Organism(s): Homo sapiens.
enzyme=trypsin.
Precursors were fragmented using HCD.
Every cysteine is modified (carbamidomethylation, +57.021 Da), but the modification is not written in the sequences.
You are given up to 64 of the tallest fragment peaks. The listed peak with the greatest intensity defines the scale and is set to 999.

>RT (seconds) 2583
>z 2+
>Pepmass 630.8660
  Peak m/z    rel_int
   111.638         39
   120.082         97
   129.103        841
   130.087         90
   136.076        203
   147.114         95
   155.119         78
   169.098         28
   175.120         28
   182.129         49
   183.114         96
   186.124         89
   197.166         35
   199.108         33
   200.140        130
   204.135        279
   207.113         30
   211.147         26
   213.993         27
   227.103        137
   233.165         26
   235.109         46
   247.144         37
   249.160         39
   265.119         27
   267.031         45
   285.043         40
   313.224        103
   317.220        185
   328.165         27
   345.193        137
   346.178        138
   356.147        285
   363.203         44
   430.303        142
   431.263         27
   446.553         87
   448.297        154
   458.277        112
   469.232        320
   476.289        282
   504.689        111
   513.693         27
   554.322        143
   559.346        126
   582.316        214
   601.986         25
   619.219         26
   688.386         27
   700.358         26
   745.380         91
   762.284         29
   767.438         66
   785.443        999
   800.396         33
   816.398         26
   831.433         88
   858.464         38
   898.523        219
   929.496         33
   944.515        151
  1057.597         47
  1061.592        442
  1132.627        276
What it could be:
1) KAYLPQ(deam)ELLGK: 0.99
Calculated mass: 1259.7125 Da
Protein's organism: Homo sapiens
Observed mass: 1259.717 Da
Identified fragments: 147.114 = y1, 204.135 = y2, 317.220 = y3, 430.303 = y4, 559.346 = y5, 688.386 = y6, 785.443 = y7, 898.523 = y8, 1061.592 = y9, 1132.627 = y10, 200.140 = b2, 363.203 = b3, 476.289 = b4, 831.433 = b7, 944.515 = b8, 1057.597 = b9, 129.103 = y1-H2O, 130.087 = y1-NH3, 186.124 = y2-H2O, 767.438 = y7-H2O, 182.129 = b2-H2O, 183.114 = b2-NH3, 345.193 = b3-H2O, 346.178 = b3-NH3, 458.277 = b4-H2O, 448.297 = a4, 199.108 = int. PQ(deam)-CO, 207.113 = int. AY-CO, 211.147 = int. LP, 227.103 = int. PQ(deam), 235.109 = int. AY, 356.147 = int. PQ(deam)E, 469.232 = int. LPQ(deam)E, 582.316 = int. PQ(deam)ELL, 136.076 = imm(Y)